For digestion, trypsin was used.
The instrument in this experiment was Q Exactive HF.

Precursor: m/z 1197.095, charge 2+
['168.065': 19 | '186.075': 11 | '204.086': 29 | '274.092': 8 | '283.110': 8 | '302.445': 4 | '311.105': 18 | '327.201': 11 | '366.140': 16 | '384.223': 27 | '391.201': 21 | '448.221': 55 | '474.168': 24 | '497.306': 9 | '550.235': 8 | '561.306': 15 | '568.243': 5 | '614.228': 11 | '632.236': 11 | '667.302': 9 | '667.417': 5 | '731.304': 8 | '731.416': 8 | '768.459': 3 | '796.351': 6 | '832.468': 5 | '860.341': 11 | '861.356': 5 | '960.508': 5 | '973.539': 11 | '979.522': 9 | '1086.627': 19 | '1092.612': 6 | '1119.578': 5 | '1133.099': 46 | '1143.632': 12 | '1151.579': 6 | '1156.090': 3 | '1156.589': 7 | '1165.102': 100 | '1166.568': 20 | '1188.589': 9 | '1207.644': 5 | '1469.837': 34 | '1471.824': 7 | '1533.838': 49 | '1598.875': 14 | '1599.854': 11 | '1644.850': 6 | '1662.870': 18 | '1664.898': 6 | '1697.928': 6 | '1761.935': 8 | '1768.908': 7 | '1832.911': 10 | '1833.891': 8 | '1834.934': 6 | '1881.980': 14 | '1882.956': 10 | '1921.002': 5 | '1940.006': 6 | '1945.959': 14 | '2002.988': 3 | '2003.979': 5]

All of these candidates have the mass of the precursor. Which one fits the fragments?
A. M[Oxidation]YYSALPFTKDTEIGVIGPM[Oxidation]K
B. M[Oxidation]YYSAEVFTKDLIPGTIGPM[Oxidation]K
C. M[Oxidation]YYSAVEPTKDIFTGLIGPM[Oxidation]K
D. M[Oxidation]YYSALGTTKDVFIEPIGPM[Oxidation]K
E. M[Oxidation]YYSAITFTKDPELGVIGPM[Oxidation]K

C, i.e. M[Oxidation]YYSAVEPTKDIFTGLIGPM[Oxidation]K.

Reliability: almost certain, 99%
Matched peaks:
283.11 → a2
311.11 → b2
327.20 → y3-CH4SO
384.22 → y4-CH4SO
391.20 → y3
448.22 → y4
474.17 → b3
497.31 → y5-CH4SO
561.31 → y5
568.24 → b5-CH4SO
614.23 → b5-H2O
632.24 → b5
667.42 → y7-CH4SO
731.30 → b6
731.42 → y7
768.46 → y8-CH4SO
796.35 → b7-CH4SO
832.47 → y8
860.34 → b7
960.51 → y18++
979.52 → y9
1092.61 → y10
1143.63 → y11-CH4SO
1188.59 → parent-NH3++
1207.64 → y11
1469.84 → y14-CH4SO
1533.84 → y14
1598.88 → y15-CH4SO
1644.85 → y15-H2O
1662.87 → y15
1761.94 → y16
1945.96 → b17
2002.99 → b18
2003.98 → b18 isotope